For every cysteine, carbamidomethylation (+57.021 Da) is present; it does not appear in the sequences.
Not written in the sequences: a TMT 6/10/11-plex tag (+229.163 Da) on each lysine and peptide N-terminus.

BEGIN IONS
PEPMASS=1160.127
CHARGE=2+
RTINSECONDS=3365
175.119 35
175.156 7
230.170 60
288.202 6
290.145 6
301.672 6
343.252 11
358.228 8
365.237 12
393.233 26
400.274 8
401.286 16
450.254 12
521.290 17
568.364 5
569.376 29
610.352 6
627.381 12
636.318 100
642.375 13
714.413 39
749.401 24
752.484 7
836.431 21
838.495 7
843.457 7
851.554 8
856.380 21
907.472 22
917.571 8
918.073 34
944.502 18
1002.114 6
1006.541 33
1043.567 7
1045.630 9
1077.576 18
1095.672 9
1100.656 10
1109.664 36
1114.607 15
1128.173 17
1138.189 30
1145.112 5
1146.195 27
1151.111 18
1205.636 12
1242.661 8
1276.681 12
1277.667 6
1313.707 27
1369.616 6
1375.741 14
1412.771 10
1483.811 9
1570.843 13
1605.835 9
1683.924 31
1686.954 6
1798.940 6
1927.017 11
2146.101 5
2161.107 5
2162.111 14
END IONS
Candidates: {"YGADLSAVAQAVTESPELLR": "99%"}
Chemical formula: C99[13C]4H168N25[15N]O34 | Monoisotopic mass: 2318.2321 Da | Bond coverage: 18 of 19 | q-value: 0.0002 | Protein's organism: Oceanidesulfovibrio marinus | Neutral mass: 2318.239 Da
Peak labels:
y1: 175.119
cleaved tag: 230.170
y2: 288.202
a1: 365.237
b1: 393.233
y3: 401.286
b2: 450.254
b3: 521.290
y5-NH3: 610.352
y5: 627.381
b4: 636.318
y6: 714.413
b5: 749.401
b6: 836.431
y7: 843.457
b7: 907.472
y8: 944.502
b8: 1006.541
y9: 1043.567
b9: 1077.576
y10: 1114.607
precursor-H2O++: 1151.111
b10: 1205.636
y11: 1242.661
b11: 1276.681
y12: 1313.707
b12: 1375.741
y13: 1412.771
y14: 1483.811
y15: 1570.843
b14: 1605.835
y16: 1683.924
y17: 1798.940
y19: 1927.017

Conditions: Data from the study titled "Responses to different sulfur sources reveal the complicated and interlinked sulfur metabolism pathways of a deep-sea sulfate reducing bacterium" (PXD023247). The specimen is from Oceanidesulfovibrio marinus. Conditions of this sample: run type: fraction series; strain: CS1; material: cells. enzyme=trypsin. These are HCD spectra acquired on Q Exactive Plus.